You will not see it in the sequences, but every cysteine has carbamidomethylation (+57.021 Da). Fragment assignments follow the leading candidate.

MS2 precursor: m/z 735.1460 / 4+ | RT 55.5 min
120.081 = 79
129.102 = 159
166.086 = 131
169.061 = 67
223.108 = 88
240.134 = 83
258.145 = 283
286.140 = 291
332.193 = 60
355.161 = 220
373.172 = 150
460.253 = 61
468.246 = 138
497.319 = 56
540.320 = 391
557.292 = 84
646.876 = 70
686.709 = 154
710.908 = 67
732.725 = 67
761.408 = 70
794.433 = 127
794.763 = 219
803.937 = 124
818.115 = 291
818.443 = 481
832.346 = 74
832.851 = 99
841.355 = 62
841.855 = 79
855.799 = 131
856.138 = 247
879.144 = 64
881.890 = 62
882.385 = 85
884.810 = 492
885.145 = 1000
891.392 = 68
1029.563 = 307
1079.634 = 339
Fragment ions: 497.319: y4; 1079.634: y10; 540.320: y10(2+); 646.876: y12(2+); 710.908: y13(2+); 803.937: y15(2+); 1029.563: y20(2+); 686.709: y20(3+); 761.408: y22(3+); 794.433: y23(3+); 818.115: y24(3+); 855.799: y25(3+); 884.810: y26(3+); 286.140: b3; 373.172: b4; 557.292: b6; 169.061: b2-18; 355.161: b4-18; 468.246: b5-18; 258.145: a3; 794.763: y23(3+)+i; 818.443: y24(3+)+i; 856.138: y25(3+)+i; 885.145: y26(3+)+i
Ranked matches:
#1 (+42.01)-SGVSLAVSHPPASVGEQNVPQAGTKPKPR (0.90)
Mods: acetylation on the N-terminus | Elemental formula: C127H209N39O41 | Precursor error: +2.7 ppm | Intensity explained: 81% | Bonds covered: 11 of 28 | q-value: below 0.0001 | Measured neutral mass: 2936.555 Da

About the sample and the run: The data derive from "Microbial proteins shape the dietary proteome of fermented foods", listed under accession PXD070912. Bead-beating lysis in 5% SDS, S-Trap digestion with trypsin, 1 µg peptides on 75 cm PepMap C18 nanoLC, 140 min gradient, Orbitrap Exploris 480 DDA top-15. Sample conditions: material: tempeh; extract: SDS lysate, S-Trap tryptic peptides. The digestion used trypsin. Spectra from Orbitrap Exploris 480, fragmentation method HCD.